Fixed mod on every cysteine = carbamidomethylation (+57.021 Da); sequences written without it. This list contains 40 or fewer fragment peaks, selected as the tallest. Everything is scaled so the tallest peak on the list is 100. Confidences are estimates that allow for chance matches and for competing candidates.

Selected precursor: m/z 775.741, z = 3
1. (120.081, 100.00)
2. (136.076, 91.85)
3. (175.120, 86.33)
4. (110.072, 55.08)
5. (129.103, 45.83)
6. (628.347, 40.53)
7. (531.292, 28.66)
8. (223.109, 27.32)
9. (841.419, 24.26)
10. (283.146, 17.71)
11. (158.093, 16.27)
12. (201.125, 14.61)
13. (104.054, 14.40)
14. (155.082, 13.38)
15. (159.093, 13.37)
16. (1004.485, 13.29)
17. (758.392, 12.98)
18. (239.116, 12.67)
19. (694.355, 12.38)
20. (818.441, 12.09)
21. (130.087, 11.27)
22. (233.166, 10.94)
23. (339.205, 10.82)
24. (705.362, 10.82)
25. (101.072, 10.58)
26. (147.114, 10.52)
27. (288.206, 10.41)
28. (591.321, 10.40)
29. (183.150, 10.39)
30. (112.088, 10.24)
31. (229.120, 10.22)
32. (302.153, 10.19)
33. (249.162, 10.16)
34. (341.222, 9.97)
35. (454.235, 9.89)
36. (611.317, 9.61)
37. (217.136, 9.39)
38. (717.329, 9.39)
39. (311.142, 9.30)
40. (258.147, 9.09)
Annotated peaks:
* 175.120 = y1
* 531.292 = y5
* 628.347 = y6
* 591.321 = b5
* 705.362 = b6
* 818.441 = b7
* 158.093 = y1-NH3
* 611.317 = y6-NH3
* 758.392 = y7-NH3
* 339.205 = b3-H2O
* 155.082 = int. PG
* 201.125 = int. LS
* 229.120 = int. DL
* 258.147 = int. LSG
* 302.153 = int. FPG
* 454.235 = int. PGIAD
* 104.054 = immonium M
* 112.088 = immonium R-NH3
* 120.081 = immonium F
* 136.076 = immonium Y
Peptide matches:
- KDLYANIVLSGGSTMFPGIADR (probable)
PTMs: none | Formula: C103H165N27O32S | Calculated mass: 2324.1835 Da | Backbone bonds with an ion: 6 of 21 | Observed mass: 2324.201 Da

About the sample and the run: Species listed for the study: Rattus norvegicus and Clonorchis sinensis. Recorded for this sample: time: adult stage. Peptides were generated by digestion with trypsin. MS/MS acquired on LTQ Orbitrap Elite.